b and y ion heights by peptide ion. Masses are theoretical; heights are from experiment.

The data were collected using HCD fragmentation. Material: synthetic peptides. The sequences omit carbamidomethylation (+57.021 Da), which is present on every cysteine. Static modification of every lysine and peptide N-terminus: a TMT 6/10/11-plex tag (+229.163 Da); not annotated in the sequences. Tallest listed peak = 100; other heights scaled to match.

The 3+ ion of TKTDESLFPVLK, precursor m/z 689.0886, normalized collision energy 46
331.218	7	b1
343.244	2	y4++
344.742	4	b2++
376.276	67	y1
395.265	2	b3++
416.778	6	y5++
452.779	100	b4++
489.360	80	y2
517.300	56	b5++
560.816	68	b6++
581.358	3	y8++
588.428	28	y3
617.358	16	b7++
685.481	53	y4
688.476	5	b2
690.892	4	b8++
789.523	2	b3
832.549	8	y5
904.550	20	b4
1033.593	11	b5
1120.625	17	b6
1233.709	4	b7
1380.777	2	b8

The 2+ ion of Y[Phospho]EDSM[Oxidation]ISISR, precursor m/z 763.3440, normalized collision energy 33
175.119	55	y1
262.151	26	y2
375.235	12	y3
462.267	23	y4
473.200	12	b1
575.351	10	y5
602.242	11	b2
717.269	100	b3
804.301	10	b4
809.419	33	y7
924.445	4	y8
951.337	10	b5
1053.488	3	y9
1151.453	3	b7
1351.569	5	b9

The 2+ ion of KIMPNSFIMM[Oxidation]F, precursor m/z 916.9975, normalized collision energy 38
166.086	7	y1
313.122	20	y2
444.162	7	y3
521.828	37	b5++
565.344	100	b6++
587.428	35	b1
638.878	77	b7++
695.420	29	b8++
700.512	23	b2
760.940	4	b9++
831.553	30	b3
1042.648	6	b5
1129.680	10	b6
1276.749	13	b7
1389.833	4	b8

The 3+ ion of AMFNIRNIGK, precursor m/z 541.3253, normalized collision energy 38
301.207	28	b1
376.276	30	y1
408.766	4	y5++
432.248	36	b2
433.297	100	y2
465.308	7	y6++
481.776	32	b6++
522.330	13	y7++
538.797	15	b7++
546.381	35	y3
579.316	35	b3
595.339	3	b8++
595.864	14	y8++
623.850	4	b9++
660.424	52	y4
661.384	25	y9++
693.359	67	b4
806.443	14	b5

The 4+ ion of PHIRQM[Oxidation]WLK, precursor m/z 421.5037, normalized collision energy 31
232.645	5	b2++
287.847	8	b5+++
336.859	18	b6+++
367.237	5	b4++
376.276	100	y1
398.885	9	b7+++
431.266	13	b5++
464.282	9	b2
489.360	32	y2
504.784	44	b6++
553.821	5	y6++
597.824	14	b7++
610.363	6	y7++
675.439	3	y3

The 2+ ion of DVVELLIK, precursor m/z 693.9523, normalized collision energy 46
345.197	100	b1
376.276	36	y1
444.266	53	b2
489.360	18	y2
543.334	37	b3
602.444	10	y3
672.377	77	b4
715.528	5	y4
785.461	29	b5
844.570	3	y5
898.545	7	b6
943.639	2	y6

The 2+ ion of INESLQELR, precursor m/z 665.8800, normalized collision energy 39
175.119	67	y1
288.203	100	y2
343.254	36	b1
417.246	5	y3
457.297	16	b2
545.304	7	y4
586.340	24	b3
658.388	5	y5
673.372	53	b4
745.420	31	y6
786.456	45	b5
874.463	11	y7
914.514	42	b6
988.506	61	y8
1043.557	65	b7